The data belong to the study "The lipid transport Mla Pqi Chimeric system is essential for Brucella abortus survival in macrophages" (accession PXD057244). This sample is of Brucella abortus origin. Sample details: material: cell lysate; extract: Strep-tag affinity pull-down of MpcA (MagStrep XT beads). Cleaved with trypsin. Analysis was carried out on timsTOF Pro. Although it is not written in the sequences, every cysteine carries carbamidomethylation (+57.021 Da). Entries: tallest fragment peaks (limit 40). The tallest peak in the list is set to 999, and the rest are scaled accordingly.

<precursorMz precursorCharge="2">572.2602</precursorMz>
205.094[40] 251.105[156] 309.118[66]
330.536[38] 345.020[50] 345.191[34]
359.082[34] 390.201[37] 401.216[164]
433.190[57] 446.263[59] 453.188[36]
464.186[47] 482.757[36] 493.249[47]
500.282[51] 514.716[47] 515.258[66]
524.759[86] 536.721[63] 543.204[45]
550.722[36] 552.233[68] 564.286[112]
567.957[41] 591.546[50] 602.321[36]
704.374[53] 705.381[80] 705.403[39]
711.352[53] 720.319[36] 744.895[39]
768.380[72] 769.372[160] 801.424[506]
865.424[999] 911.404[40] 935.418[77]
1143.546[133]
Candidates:
#1 DYPGFAAQM[Oxidation]K [confident]
Mods: oxidation on M9
Molecular formula: C51H74N12O16S
Monoisotopic mass: 1142.5066 Da
Annotated peaks:
251.105  a2
493.249  y4
564.286  y5
704.374  y7-64
711.352  y6
768.380  y7
865.424  y8